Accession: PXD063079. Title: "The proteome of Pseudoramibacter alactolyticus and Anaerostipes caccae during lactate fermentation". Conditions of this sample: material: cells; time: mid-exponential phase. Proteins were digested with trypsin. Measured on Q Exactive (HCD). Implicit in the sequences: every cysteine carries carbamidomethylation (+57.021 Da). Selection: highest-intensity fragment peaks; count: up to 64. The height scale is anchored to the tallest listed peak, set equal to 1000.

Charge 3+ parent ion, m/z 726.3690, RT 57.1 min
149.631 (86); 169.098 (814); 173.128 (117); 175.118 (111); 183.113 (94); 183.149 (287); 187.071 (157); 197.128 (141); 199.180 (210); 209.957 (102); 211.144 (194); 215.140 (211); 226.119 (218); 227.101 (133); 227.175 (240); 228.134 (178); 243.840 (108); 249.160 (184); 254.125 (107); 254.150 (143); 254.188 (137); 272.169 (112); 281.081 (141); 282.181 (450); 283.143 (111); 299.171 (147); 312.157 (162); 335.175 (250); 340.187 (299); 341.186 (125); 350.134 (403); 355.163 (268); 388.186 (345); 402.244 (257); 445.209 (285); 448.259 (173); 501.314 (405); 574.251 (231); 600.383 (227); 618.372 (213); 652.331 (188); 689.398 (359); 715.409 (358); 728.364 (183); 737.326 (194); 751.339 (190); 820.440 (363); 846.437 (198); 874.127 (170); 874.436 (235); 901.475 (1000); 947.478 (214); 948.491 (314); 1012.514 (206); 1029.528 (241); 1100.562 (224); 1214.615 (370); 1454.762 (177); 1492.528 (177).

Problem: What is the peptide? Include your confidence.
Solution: {"(pyro)-QIYGEYLINAQGEDVVAGVR": "99%"}

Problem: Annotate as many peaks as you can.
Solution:
* 175.118 = y1
* 197.128 = a2
* 228.134 = VAG internal
* 299.171 = INA internal
* 350.134 = YGE internal
* 388.186 = b3
* 402.244 = y4
* 445.209 = b4
* 501.314 = y5
* 574.251 = b5
* 600.383 = y6
* 715.409 = y7
* 901.475 = y9
* 1012.514 = y10-NH3
* 1029.528 = y10
* 1100.562 = y11
* 1214.615 = y12

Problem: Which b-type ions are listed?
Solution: b3, b4 and b5.